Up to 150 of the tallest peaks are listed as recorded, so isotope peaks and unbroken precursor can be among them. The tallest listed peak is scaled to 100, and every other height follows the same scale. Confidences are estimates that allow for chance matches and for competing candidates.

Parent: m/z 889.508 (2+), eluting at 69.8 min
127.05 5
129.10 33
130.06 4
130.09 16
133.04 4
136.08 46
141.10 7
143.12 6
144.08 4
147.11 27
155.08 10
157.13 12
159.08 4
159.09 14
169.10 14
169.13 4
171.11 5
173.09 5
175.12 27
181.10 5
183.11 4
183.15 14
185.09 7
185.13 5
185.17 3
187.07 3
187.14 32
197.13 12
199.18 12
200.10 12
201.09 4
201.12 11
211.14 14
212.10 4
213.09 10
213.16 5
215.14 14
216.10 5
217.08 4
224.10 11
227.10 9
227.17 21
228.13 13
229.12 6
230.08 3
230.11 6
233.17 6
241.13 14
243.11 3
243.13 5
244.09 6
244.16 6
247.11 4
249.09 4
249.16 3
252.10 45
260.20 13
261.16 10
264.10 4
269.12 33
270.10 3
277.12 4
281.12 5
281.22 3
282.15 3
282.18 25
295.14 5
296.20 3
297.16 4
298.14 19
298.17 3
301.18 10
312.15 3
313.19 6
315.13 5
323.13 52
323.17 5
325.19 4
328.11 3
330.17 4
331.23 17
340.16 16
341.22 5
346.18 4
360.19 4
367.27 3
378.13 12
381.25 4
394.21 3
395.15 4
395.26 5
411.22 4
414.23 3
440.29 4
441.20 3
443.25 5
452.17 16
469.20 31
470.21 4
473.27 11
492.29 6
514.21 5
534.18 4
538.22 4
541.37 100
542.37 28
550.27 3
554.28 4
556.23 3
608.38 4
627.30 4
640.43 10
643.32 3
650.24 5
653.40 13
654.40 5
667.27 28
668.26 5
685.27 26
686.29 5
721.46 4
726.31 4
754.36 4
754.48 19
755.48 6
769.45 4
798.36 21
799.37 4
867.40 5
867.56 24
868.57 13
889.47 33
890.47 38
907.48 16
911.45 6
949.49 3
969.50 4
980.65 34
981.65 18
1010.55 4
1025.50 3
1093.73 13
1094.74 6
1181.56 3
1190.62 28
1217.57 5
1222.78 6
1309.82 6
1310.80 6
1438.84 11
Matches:
1. (+57.02)-NPAESEIIINVPLAIK | 55%
2. anything else | 45%
Fragment matches:
541.37  y5
323.13  b3-NH3
252.10  b2-NH3
980.65  y9
269.12  b2
129.10  y1-H2O
469.20  b4
542.37  y5 M+1
667.27  b6-H2O
147.11  y1
685.27  b6
282.18  int PLA
867.56  y8
798.36  b7
227.17  int II
754.48  y7
298.14  int PAE
331.23  y3
340.16  b3
452.17  b4-NH3
130.09  y1-NH3
183.15  int PL-CO
241.13  a2
211.14  int PL
169.10  int PA
215.14  int EI-CO
228.13  int IN
1093.73  y10
260.20  y2
868.57  y8 M+1
199.18  int II-CO
197.13  int VP
157.13  int LA-CO
1438.84  y13
640.43  y6
141.10  int PA-CO
1309.82  y12
911.45  b8
1094.74  y10 M+1
755.48  y7 M+1
1222.78  y11
395.26  int PLAI
243.13  int EI
668.26  b6-NH3
185.13  int LA
443.25  int SEII
514.21  int PAESE
341.22  int IIN
173.09  int AE-CO
440.29  int IINV
201.09  int AE
144.08  a1
169.13  int VP-CO
538.22  b5-H2O
217.08  int ES
330.17  int SEI
627.30  int PAESEI
381.25  int VPLA
799.37  b7 M+1
556.23  b5
312.15  int SEI-H2O

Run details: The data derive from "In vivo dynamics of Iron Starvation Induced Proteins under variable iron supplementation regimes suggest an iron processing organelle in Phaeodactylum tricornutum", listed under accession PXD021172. The biological material was derived from Phaeodactylum tricornutum. The proteins underwent trypsin digestion. Run on Q Exactive Plus.